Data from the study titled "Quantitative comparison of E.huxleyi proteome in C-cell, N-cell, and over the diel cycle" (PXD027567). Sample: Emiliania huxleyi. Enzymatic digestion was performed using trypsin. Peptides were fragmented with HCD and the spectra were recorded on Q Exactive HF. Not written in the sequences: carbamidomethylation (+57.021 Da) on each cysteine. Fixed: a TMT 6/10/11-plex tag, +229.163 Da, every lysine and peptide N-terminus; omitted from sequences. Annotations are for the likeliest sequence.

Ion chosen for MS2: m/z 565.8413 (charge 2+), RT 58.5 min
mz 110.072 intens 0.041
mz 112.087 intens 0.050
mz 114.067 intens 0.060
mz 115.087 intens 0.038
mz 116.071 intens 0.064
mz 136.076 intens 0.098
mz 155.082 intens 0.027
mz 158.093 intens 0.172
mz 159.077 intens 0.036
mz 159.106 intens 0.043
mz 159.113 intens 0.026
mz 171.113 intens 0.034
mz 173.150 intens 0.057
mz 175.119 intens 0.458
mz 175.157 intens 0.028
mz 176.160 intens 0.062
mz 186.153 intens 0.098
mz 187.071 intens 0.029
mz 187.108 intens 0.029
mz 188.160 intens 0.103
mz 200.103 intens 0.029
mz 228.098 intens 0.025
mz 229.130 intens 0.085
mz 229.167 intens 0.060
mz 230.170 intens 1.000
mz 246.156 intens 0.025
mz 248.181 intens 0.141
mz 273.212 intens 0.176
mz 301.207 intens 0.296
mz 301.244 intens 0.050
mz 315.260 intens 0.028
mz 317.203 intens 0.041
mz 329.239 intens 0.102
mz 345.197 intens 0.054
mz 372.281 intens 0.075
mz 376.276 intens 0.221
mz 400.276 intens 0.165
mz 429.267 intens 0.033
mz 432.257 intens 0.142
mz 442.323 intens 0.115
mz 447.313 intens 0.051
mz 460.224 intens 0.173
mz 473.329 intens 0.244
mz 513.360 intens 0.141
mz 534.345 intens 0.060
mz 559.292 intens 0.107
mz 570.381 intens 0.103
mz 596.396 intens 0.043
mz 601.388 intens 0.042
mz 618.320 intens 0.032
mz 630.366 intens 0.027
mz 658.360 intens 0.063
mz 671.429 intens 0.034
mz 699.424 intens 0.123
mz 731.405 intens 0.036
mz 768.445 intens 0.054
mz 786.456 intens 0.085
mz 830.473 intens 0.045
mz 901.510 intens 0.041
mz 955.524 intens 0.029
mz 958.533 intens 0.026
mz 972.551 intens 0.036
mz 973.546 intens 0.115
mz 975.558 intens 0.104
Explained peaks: 175.119 -> y(1) +R, 246.156 -> y(2) +A, 432.257 -> y(4) +SV, 618.320 -> y(6) +GE, 731.405 -> y(7) +L, 830.473 -> y(8) +V, 301.207 -> b(1) +A, 400.276 -> b(2) +V, 513.360 -> b(3) +L, 570.381 -> b(4) +G, 699.424 -> b(5) +E, 786.456 -> b(6) +S, 158.093 -> y(1)-NH3, 229.130 -> y(2)-NH3, 768.445 -> b(6)-H2O, 273.212 -> a(1), 372.281 -> a(2), 671.429 -> a(5), 112.087 -> Imm-R-NH3, 230.170 -> intact tag
Leading candidate: AVLGESVAR
ID confidence: almost certain
Mods: only the fixed ones | Calculated monoisotopic mass: 1129.6658 Da | Precursor mass error: +2.0 ppm | Intensity explained: 53% | Bond coverage: 8 of 8 | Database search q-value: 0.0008 | Protein: Chalcone isomerase domain-containing protein (EMIHUDRAFT_433374, R1DW94) | Location: 90-98 | Species: Emiliania huxleyi